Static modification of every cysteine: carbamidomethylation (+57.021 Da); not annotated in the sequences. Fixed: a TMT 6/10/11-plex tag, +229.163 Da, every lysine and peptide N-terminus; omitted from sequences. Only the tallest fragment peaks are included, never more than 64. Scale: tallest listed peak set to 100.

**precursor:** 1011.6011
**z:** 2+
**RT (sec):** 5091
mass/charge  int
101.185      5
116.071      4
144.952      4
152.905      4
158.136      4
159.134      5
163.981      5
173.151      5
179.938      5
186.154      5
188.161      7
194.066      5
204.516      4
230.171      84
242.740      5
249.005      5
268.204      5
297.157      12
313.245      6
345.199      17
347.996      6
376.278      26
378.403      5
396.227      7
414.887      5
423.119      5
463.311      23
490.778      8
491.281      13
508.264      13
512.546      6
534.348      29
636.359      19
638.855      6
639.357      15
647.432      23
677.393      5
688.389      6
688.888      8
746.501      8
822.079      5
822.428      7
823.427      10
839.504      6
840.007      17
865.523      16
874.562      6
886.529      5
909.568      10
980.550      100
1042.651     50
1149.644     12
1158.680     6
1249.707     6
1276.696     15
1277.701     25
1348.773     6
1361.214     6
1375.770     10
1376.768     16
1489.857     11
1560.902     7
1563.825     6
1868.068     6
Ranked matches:
1. N(deam)YKDPAQVLASK (high, 99%)
Modifications: deamidation on N1
Monoisotopic mass: 2021.1766 Da
Matched intensity: 63%
Cleavages seen: 10 of 11
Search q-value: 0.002
From protein: Uncharacterized protein (Dhaf_3720, B8FRH6)
Species: Desulfitobacterium hafniense
Observed mass: 2021.188 Da
Ion assignments: intact tag 230.171; internal-PAQ 297.157; b1 345.199; y1 376.278; internal-PAQV 396.227; y2 463.311; b2 508.264; y3 534.348; internal-YKD 636.359; b7++ 638.855; y4 647.432; b8++ 688.389; b8++ M+1 688.888; y5 746.501; y11++ 839.504; b3 865.523; y6 874.562; b4 980.550; y8 1042.651; b7 1276.696; b8 1375.770; b8 M+1 1376.768

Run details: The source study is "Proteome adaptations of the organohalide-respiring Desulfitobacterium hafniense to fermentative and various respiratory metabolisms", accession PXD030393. The sample originates from Desulfitobacterium hafniense DCB-2. Recorded for this sample: strain: DCB-2; material: cells; extract: OFF-Gel peptide fraction; fraction: 06. Digest: trypsin. MS2 spectra: HCD, acquired on Orbitrap Fusion Lumos.